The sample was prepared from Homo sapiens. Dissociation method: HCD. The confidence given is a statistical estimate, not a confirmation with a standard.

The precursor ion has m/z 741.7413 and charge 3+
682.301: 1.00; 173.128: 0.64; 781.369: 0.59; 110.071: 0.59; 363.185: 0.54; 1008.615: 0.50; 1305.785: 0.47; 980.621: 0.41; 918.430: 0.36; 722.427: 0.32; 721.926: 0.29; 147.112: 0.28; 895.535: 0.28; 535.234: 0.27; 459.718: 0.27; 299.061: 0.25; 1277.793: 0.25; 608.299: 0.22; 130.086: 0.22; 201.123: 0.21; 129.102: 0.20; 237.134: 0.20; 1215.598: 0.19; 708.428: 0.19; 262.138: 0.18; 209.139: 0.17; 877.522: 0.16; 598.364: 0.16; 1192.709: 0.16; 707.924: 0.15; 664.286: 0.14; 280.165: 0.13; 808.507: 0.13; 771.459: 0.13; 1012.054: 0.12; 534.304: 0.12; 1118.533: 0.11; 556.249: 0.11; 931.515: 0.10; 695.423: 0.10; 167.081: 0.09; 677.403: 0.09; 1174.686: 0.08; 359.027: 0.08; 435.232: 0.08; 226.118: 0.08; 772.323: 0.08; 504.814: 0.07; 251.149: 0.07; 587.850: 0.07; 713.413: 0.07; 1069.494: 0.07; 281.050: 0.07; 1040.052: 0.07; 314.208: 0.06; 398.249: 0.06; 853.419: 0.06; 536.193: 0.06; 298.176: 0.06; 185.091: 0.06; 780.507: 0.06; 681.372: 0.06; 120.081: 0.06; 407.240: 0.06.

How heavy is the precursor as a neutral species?
Take the m/z, subtract 1.00728, multiply what remains by 3, and you get 2222.202 Da.

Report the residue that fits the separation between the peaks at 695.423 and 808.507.
Taking the difference yields 113.084, in agreement with leucine or isoleucine (L/I), residue mass 113.084.

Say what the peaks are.
147.11 -> y1 +K, 262.14 -> y2 +D, 363.19 -> y3 +T, 535.23 -> y5 +GD, 682.30 -> y6 +F, 781.37 -> y7 +V, 918.43 -> y8 +H, 459.72 -> y8^2, 1118.53 -> y10 +SL, 1215.60 -> y11 +P, 608.30 -> y11^2, 1012.05 -> y18^2, 201.12 -> b2 +SI, 314.21 -> b3 +L, 598.36 -> b5 +QR, 695.42 -> b6 +P, 808.51 -> b7 +L, 895.54 -> b8 +S, 1008.62 -> b9 +L, 504.81 -> b9^2, 1192.71 -> b11 +PS, 1305.79 -> b12 +L, 721.93 -> b13^2 +H, 771.46 -> b14^2 +V, 129.10 -> y1-H2O, 130.09 -> y1-NH3, 664.29 -> y6-H2O, 677.40 -> b6-H2O, 877.52 -> b8-H2O, 1174.69 -> b11-H2O, 587.85 -> b11-H2O^2, 713.41 -> b13-NH3^2, 173.13 -> a2, 780.51 -> a7, 980.62 -> a9, 1277.79 -> a12, 167.08 -> int PS-H2O, 185.09 -> int PS, 209.14 -> int HV-CO, 237.13 -> int HV, 251.15 -> int LH, 280.17 -> int PLS-H2O, 298.18 -> int PLS, 398.25 -> int LQR, 435.23 -> int PSLH, 534.30 -> int PSLHV, 681.37 -> int PSLHVF, 110.07 -> imm. H, 120.08 -> imm. F, 722.43 -> b13^2 13C

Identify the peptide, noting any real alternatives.
- SILQRPLSLPSLHVFGDTDK	99%

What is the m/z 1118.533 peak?
That's y10 at m/z 1118.533, in other words the last 10 residues (SLHVFGDTDK), charge 1+.

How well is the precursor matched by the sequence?
We calculate m/z 741.7426, so the error is -1.7 ppm.

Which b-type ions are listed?
b2, b3, b5, b6, b7, b8, b9, b11, b12, b13 and b14.

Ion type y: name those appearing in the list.
y1, y2, y3, y5, y6, y7, y8, y10, y11 and y18.